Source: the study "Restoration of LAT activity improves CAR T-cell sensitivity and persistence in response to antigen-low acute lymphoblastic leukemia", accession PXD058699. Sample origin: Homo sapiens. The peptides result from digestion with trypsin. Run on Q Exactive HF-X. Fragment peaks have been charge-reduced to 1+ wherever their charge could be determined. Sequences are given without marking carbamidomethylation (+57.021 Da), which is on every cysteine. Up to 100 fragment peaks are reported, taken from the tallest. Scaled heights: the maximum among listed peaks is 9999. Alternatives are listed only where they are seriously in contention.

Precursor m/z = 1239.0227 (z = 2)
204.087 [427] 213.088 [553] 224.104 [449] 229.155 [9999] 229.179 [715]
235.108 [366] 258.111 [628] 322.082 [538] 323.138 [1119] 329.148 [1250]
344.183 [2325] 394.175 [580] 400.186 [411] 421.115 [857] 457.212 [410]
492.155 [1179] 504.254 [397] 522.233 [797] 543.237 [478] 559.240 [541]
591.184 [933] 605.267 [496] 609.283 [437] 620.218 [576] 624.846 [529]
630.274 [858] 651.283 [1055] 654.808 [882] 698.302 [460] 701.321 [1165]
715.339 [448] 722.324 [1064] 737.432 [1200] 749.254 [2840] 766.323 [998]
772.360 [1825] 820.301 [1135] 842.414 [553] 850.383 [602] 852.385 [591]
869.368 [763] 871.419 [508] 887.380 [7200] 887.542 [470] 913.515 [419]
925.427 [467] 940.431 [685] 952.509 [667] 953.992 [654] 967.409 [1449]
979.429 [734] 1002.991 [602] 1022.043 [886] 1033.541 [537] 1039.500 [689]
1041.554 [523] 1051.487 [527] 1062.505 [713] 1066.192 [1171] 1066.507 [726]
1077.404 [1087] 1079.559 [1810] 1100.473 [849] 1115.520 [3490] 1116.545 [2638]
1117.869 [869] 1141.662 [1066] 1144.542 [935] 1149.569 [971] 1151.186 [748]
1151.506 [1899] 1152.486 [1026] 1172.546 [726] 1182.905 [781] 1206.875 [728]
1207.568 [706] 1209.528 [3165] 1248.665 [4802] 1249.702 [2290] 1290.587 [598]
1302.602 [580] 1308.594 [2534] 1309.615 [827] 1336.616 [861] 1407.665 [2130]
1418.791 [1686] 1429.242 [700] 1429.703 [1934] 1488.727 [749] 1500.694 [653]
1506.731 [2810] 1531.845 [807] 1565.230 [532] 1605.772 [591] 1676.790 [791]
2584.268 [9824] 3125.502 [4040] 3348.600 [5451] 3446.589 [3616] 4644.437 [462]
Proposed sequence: (-17.03)-QAS(+79.97)AAQEAQEDGLPDTSSAAAADPL 0.90
Modified residues: cyclisation to pyroglutamate on the N-terminus and phosphorylation on S3
Chemical formula: C98H154N27O46P
Calculated mass: 2476.0279 Da
Error: +1.2 ppm
Matched intensity: 24%
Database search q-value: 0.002
Order not fixed by the main ion series: Q1-A4, Q9-E10, D11-L13, P14-A22, P24-L25
Assigned peaks: 229.155 y2, 344.183 y3, 1115.520 y12, 421.115 b4, 492.155 b5, 620.218 b6, 749.254 b7, 820.301 b8, 1077.404 b10, 323.138 b4-H3PO4, 394.175 b5-H3PO4, 522.233 b6-H3PO4, 651.283 b7-H3PO4, 722.324 b8-H3PO4, 850.383 b9-H3PO4, 979.429 b10-H3PO4, 322.082 a3, 258.111 AAD internal, 329.148 AQE internal, 400.186 AAQE internal, 559.240 PDTSSA internal